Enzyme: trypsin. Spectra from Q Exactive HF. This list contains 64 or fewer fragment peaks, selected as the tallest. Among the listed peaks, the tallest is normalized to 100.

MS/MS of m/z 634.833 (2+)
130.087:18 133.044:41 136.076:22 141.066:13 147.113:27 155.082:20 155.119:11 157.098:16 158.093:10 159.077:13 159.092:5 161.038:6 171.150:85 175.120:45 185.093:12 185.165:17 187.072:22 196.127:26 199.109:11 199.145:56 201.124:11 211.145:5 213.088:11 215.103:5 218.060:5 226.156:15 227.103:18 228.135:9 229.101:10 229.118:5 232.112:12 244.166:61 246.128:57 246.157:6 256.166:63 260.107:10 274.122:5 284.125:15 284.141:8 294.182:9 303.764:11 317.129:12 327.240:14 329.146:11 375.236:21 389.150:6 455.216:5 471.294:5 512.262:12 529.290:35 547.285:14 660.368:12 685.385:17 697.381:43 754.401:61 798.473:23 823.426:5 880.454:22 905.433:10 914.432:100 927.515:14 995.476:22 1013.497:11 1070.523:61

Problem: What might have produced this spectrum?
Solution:
1) VVGVC[Carbamidomethyl]GPAPWAR (0.99)

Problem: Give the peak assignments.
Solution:
y1 175.120
y2 246.157
y4 529.290
y6 697.381
y7 754.401
y8 914.432
y9 1013.497
y10 1070.523
b2 199.145
b3 256.166
y1-NH3 158.093
y4-NH3 512.262
a2 171.150
int. GP 155.082
int. VG 157.098
int. C[Carbamidomethyl]G 218.060
int. VC[Carbamidomethyl]-CO 232.112
int. VC[Carbamidomethyl] 260.107
int. PW 284.141
int. GVC[Carbamidomethyl] 317.129
imm. C(cam) 133.044
imm. W 159.092